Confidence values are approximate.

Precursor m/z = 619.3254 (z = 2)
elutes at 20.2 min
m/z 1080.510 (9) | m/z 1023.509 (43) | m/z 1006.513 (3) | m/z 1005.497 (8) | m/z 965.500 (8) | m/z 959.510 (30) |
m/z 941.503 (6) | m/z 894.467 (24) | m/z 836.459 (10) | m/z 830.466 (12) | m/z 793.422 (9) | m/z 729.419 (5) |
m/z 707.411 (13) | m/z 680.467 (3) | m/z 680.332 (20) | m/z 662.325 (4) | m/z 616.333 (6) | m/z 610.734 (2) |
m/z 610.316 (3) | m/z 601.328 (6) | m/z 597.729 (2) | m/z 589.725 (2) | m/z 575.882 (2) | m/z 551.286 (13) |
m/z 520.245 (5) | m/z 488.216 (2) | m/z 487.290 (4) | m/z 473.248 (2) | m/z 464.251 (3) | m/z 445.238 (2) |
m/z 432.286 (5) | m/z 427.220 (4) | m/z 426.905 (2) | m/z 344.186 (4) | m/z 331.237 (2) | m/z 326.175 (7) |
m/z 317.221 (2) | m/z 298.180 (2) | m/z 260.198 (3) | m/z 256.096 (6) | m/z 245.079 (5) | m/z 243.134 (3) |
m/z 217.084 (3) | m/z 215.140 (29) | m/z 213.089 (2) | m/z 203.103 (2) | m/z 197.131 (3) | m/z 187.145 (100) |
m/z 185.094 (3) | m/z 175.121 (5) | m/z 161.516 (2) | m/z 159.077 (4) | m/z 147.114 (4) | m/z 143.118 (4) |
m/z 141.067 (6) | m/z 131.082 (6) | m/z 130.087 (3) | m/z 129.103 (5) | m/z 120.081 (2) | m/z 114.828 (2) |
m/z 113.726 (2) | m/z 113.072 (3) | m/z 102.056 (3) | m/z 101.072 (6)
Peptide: TIETIESM[Oxidation]GLK - 0.99
Mods: oxidation on M8; Formula: C52H92N12O20S; Mass error: +7.3 ppm; Explained intensity: 71%; Cleavages seen: 9 of 10; Measured neutral mass: 1236.636 Da; Stretches of unproven order: T1-I2
Peak assignments: 187.145 a2 | 1023.509 y9 | 959.510 y9-CH4SO | 215.140 b2 | 894.467 y8 | 680.332 y6 | 551.286 y5 | 830.466 y8-CH4SO | 793.422 y7 | 1005.497 y9-H2O | 326.175 b3-H2O | 616.333 y6-CH4SO | 129.103 y1-H2O | 729.419 y7-CH4SO | 147.114 y1 | 487.290 y5-CH4SO | 662.325 y6-H2O | 427.220 b4-H2O | 344.186 b3 | 464.251 y4 | 130.087 y1-NH3 | 102.056 immonium E | 243.134 int. IE | 217.084 int. ES | 260.198 y2 | 610.316 precursor-H2O++ | 197.131 b2-H2O | 445.238 b4 | 317.221 y3
Probably mixed in: GTDEEFQTALK [z=2] - 159.077 b2 | 331.237 y3 | 432.286 y4 | 707.411 y6 | 836.459 y7 | 965.500 y8

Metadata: Conditions of this sample: material: cells; genotype: wild type; treatment: electron donor: ethanol; dose: 20 mM; medium: sulfate basal medium with cobalt and vitamin B12; time: mid-exponential phase. The proteins underwent trypsin digestion. Spectra were recorded on Orbitrap Exploris 480 using HCD fragmentation.